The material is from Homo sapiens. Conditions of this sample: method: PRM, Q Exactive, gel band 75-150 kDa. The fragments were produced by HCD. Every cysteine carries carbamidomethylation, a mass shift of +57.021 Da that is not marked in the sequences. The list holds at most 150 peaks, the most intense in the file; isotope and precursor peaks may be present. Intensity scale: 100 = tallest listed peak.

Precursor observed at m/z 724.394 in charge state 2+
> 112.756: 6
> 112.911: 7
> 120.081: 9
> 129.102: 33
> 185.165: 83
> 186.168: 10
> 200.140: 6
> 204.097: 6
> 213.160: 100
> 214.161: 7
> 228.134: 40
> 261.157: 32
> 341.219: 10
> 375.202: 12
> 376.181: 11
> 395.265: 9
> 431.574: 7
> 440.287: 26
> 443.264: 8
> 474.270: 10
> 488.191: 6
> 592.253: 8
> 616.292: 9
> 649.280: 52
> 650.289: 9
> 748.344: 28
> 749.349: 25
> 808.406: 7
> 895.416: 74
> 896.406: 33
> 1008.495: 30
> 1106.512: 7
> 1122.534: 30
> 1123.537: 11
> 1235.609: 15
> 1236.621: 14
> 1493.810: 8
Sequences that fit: {"VLINLFVGTDDKN": "almost certain"}
Elemental formula: C65H106N16O21 | Share of listed intensity explained: 82% | Bonds covered: 9 of 12 | Source protein: Neprilysin (MME, P08473) | Order not fixed by the main ion series: V1-L2, T9-D10, K12-N13
Peak annotations:
  261.157 y(2)
  376.181 y(3)
  592.253 y(5)
  649.280 y(6)
  748.344 y(7)
  895.416 y(8)
  1008.495 y(9)
  1122.534 y(10)
  1235.609 y(11)
  213.160 b(2)
  440.287 b(4)
  185.165 a(2)
  200.140 int. IN-CO
  228.134 int. IN
  341.219 int. LIN
  375.202 int. NLF
  474.270 int. NLFV
  120.081 immonium F
  186.168 a(2) M+1
  214.161 b(2) M+1
  650.289 y(6) M+1
  749.349 y(7) M+1
  1123.537 y(10) M+1
  1236.621 y(11) M+1